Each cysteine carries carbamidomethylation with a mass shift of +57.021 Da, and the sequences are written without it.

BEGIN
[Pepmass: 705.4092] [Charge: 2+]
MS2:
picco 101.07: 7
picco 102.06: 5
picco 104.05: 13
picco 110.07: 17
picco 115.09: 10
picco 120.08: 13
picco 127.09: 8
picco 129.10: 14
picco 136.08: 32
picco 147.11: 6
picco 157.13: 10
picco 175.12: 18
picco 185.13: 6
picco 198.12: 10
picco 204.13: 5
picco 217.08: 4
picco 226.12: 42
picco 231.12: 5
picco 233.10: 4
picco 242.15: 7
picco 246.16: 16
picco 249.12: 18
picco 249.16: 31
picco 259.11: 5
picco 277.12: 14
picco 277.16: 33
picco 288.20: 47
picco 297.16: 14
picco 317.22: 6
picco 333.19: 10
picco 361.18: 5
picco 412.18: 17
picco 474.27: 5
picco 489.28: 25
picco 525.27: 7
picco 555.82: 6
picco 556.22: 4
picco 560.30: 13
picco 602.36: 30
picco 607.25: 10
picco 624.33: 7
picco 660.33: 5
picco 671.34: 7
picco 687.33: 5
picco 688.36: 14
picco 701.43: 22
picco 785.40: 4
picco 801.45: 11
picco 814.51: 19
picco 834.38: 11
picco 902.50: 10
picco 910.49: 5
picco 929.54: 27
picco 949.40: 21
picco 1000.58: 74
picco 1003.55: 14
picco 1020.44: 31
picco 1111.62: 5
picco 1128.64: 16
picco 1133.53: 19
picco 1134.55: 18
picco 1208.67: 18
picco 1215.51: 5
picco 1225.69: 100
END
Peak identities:
ion	m/z
y(1) +R	175.12
y(3) +GT	333.19
y(5) +GV	489.28
y(6) +I	602.36
y(7) +V	701.43
y(8) +L	814.51
y(9) +D	929.54
y(10) +A	1000.58
y(11) +Q	1128.64
y(12) +P	1225.69
b(2) +LA	185.13
y(11)-NH3	1111.62
y(11)-H2O++	555.82
y(12)-NH3	1208.67
a(2)	157.13
int. APQ	297.16
int. PQAD	412.18
int. PQADL	525.27
int. PQADLV	624.33
imm. Q	101.07
Candidate peptides:
#1 LAPQADLVIGVGTR (confidence 0.99)
Calculated mass: 1408.8038 Da; Cleavages seen: 10 of 13

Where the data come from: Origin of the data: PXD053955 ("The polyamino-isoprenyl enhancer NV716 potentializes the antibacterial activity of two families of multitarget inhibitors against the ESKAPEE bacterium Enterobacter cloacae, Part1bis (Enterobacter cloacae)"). Taxon: Enterobacter cloacae. Recorded for this sample: strain: ATCC 23355; material: cell lysate; extract: streptavidin enrichment of click-labelled proteins. Proteins were subjected to digestion with trypsin. Data acquired on Q Exactive Plus. Fragment peaks have been charge-reduced to 1+ wherever their charge could be determined.